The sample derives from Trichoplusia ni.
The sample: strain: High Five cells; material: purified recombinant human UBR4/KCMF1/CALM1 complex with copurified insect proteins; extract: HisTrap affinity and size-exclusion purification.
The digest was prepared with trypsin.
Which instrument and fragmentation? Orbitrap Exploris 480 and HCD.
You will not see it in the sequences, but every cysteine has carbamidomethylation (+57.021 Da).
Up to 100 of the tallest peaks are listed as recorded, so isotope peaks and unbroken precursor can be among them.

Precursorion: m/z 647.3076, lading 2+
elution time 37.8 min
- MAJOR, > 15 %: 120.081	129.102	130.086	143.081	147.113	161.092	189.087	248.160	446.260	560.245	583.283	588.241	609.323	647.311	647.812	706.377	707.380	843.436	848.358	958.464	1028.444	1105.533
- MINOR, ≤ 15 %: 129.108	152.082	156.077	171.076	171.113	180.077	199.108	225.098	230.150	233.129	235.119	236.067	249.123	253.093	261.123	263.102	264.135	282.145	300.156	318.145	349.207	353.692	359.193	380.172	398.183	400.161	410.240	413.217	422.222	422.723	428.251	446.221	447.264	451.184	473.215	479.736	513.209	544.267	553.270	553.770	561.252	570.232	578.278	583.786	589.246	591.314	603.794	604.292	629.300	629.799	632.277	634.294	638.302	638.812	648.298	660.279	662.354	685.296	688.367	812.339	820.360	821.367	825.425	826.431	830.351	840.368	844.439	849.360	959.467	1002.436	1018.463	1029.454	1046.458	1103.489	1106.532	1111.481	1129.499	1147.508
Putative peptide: STFDHPYPTTK
How sure: 99%
Modifications: none
Calculated mass: 1292.6037 Da
Taxon: Trichoplusia ni
Precursor neutral mass: 1292.601 Da
Order not fixed by the main ion series: none
Fragment matches: 120.081 is imm F | 129.102 is y1-H2O+ | 130.086 is y1-NH3+ | 147.113 is y1+ | 161.092 is a2+ | 171.076 is b2-H2O+ | 171.113 is int PT-CO | 189.087 is b2+ | 199.108 is int PT | 225.098 is int DH-CO | 230.150 is y2-H2O+ | 233.129 is int PY-CO | 235.119 is int HP | 248.160 is y2+ | 249.123 is int TF | 253.093 is int DH | 261.123 is int PY | 263.102 is int FD | 282.145 is int PTT-H2O | 300.156 is int PTT | 318.145 is b3-H2O+ | 349.207 is y3+ | 353.692 is y6++ | 398.183 is int HPY | 400.161 is int FDH | 413.217 is y7-H2O++ | 422.222 is y7++ | 422.723 is y7++ M+1 | 428.251 is y4-H2O+ | 446.260 is y4+ | 447.264 is y4+ M+1 | 451.184 is b4+ | 479.736 is y8++ | 513.209 is int DHPY | 544.267 is y9-H2O++ | 553.270 is y9++ | 553.770 is y9++ M+1 | 560.245 is a5+ | 561.252 is a5+ M+1 | 570.232 is b5-H2O+ | 588.241 is b5+ | 589.246 is b5+ M+1 | 591.314 is y5-H2O+ | 603.794 is y10++ | 604.292 is y10++ M+1 | 609.323 is y5+ | 638.302 is prec-H2O++ | 647.311 is prec++ | 647.812 is prec++ M+1 | 685.296 is b6+ | 688.367 is y6-H2O+ | 706.377 is y6+ | 707.380 is y6+ M+1 | 820.360 is a7+ | 821.367 is a7+ M+1 | 825.425 is y7-H2O+ | 826.431 is y7-H2O+ M+1 | 830.351 is b7-H2O+ | 843.436 is y7+ | 844.439 is y7+ M+1 | 848.358 is b7+ | 849.360 is b7+ M+1 | 958.464 is y8+ | 959.467 is y8+ M+1 | 1018.463 is a9+ | 1028.444 is b9-H2O+ | 1029.454 is b9-H2O+ M+1 | 1046.458 is b9+ | 1105.533 is y9+ | 1106.532 is y9+ M+1 | 1129.499 is b10-H2O+ | 1147.508 is b10+